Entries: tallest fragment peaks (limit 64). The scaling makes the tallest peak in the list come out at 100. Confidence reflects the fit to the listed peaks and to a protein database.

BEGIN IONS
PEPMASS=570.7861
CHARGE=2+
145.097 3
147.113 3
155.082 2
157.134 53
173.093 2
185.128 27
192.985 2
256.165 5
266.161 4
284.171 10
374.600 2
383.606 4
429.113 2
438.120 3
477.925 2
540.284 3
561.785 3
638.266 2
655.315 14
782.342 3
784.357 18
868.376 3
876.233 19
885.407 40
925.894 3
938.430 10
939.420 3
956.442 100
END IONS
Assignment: AIATEDQQHK [firm]
PTMs: none | Formula: C47H77N15O18 | Monoisotopic mass: 1139.5571 Da | Error: +0.5 ppm | Backbone bonds with an ion: 7 of 9 | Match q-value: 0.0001 | Protein match: Serine/threonine-protein kinase mTOR (MTOR, P42345) | Location: 1731-1740 | Precursor neutral mass: 1139.558 Da | Order taken from the database: A1-I2
Interpreted peaks:
147.113: y1
284.171: y2
540.284: y4
655.315: y5
784.357: y6
885.407: y7
956.442: y8
185.128: b2
256.165: b3
266.161: y2-H2O
868.376: y7-NH3
938.430: y8-H2O
939.420: y8-NH3
157.134: a2
561.785: prec-H2O(2+)
145.097: int(AT-CO)
155.082: int(AT-H2O)
173.093: int(AT)

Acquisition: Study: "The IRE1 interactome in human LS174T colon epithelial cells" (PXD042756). The biological source of the sample is Homo sapiens. Recorded for this sample: strain: LS174T; material: colon epithelial cell line. Cleavage enzyme: trypsin. Analysis was carried out on Q Exactive. Peaks come from MaxQuant's processed lists, in which most multiply charged fragments are given as 1+.